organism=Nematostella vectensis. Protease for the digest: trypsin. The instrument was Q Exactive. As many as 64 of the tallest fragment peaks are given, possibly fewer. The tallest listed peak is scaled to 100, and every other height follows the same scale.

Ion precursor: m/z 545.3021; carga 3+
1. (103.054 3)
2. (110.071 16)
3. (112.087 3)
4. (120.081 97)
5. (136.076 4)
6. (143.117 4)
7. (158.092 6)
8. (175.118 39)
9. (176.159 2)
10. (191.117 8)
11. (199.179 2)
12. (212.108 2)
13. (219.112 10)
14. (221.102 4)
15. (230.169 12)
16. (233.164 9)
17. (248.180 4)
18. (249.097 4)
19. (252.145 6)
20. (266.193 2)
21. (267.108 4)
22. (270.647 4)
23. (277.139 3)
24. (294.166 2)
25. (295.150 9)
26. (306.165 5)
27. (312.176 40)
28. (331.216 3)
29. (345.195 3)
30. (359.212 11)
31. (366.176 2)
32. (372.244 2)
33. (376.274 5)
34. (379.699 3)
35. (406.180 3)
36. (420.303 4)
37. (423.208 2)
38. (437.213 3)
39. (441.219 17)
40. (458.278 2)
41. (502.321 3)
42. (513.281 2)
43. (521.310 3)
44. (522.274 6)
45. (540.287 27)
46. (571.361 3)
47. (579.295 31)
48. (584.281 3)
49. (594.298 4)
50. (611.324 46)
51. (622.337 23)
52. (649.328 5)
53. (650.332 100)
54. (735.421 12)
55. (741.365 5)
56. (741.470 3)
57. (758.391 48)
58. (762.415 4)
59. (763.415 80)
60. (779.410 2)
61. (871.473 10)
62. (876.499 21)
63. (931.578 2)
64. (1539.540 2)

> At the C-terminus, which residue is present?
The residue is arginine (R).

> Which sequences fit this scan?
(tmt)-EYGALLFAVEHR
Confidence in the match: 99%
Not ruled out: n/a

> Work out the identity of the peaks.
{"b(4)+": 650.33, "immonium F": 120.08, "b(5)+": 763.42, "y(6)+": 758.39, "y(5)+": 611.32, "y(2)+": 312.18, "y(1)+": 175.12, "b(3)+": 579.30, "y(4)+": 540.29, "a(4)+": 622.34, "b(6)+": 876.50, "y(3)+": 441.22, "immonium H": 110.07, "intact tag": 230.17, "a(5)+": 735.42, "b(1)+": 359.21, "y(7)+": 871.47, "int. FA": 219.11, "y(2)-NH3+": 295.15, "int. FA-CO": 191.12, "y(1)-NH3+": 158.09, "b(2)+": 522.27, "y(5)++": 306.17, "y(6)-NH3+": 741.37, "y(4)++": 270.65, "int. EH": 267.11, "immonium Y": 136.08, "int. EH-H2O": 249.10, "y(5)-NH3+": 594.30, "int. AVEH": 437.21, "a(1)+": 331.22, "y(6)++": 379.70, "immonium R-NH3": 112.09, "y(3)-H2O+": 423.21, "y(2)-H2O+": 294.17, "y(3)-H2O++": 212.11, "int. VEH": 366.18}

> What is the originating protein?
Thymus-specific serine protease (NEMVEDRAFT_v1g175585, A7SYK4), residues 121 to 132.

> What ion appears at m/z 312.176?
That's y(2)+ at m/z 312.176, in other words the last 2 residues (HR), charge 1+.

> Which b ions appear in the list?
b1, b2, b3, b4, b5 and b6.

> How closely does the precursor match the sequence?
m/z calculated: 545.3015. Resulting error: +1.1 ppm.